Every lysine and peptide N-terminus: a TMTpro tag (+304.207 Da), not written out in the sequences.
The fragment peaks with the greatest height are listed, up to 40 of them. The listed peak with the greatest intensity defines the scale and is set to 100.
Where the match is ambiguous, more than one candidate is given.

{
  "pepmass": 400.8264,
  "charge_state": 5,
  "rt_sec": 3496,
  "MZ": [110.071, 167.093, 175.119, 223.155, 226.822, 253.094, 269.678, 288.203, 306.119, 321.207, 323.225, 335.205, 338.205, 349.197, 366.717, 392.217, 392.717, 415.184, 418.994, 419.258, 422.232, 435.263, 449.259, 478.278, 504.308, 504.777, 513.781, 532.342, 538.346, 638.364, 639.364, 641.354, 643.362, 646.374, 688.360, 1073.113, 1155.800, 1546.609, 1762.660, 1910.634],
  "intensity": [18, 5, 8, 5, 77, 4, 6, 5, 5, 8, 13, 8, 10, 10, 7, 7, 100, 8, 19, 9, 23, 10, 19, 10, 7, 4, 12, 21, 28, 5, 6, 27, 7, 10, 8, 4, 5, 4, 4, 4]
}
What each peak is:
175.119	y1
288.203	y2
538.346	y4
269.678	y4^2+
338.205	y5^2+
366.717	y6^2+
419.258	b1
532.342	b2
335.205	b3^2+
392.717	b4^2+
449.259	b5^2+
513.781	b6^2+
422.232	y7-18^2+
504.777	b6-18^2+
253.094	internal HD
110.071	Imm-H
Ranking:
1. NLHDIELEGHHLIR (confidence 99%)
PTMs: only the fixed ones
Theoretical neutral mass: 1999.0924 Da
Intensity explained: 51%
Bonds covered: 11 of 13
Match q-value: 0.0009
Precursor neutral mass: 1999.096 Da
Order not shown by the fragments: L7-E8, H11-L12

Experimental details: The protein sample was treated with trypsin for digestion. The instrument used was Orbitrap Fusion Lumos.